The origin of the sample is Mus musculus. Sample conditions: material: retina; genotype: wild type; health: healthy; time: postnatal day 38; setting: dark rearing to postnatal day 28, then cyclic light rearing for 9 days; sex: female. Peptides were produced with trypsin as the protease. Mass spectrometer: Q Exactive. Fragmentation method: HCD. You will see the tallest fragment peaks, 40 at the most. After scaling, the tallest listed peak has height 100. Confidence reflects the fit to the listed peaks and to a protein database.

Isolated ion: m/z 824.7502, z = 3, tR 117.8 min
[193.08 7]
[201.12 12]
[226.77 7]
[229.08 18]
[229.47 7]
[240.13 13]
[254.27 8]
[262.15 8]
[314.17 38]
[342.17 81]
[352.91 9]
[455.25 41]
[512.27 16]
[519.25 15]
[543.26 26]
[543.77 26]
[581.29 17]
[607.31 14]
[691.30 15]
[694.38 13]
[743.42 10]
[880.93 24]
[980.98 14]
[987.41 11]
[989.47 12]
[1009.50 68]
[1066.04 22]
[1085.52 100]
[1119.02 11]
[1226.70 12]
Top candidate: (+42.01)-ADLLGSILSSMEKPPSLGDQESR 0.90
PTMs: acetylation on the N-terminus
Calculated mass: 2471.2214 Da
Precursor error: +3.0 ppm
Bonds covered: 10 of 22
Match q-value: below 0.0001
Protein: Sperm-associated antigen 7 (Spag7, Q7TNE3)
Species: Mus musculus
Neutral mass: 2471.229 Da
Ions assigned: 201.12 -> internal SI | 229.08 -> b2 | 262.15 -> y2 | 314.17 -> a3 | 342.17 -> b3 | 455.25 -> b4 | 512.27 -> b5 | 519.25 -> y4 | 543.26 -> y10^2 | 543.77 -> y10^2 13C | 581.29 -> b6-18 | 607.31 -> y11^2 | 691.30 -> y6 | 694.38 -> b7-18 | 880.93 -> y16^2 | 980.98 -> y18^2 | 1009.50 -> y19^2 | 1066.04 -> y20^2 | 1085.52 -> y10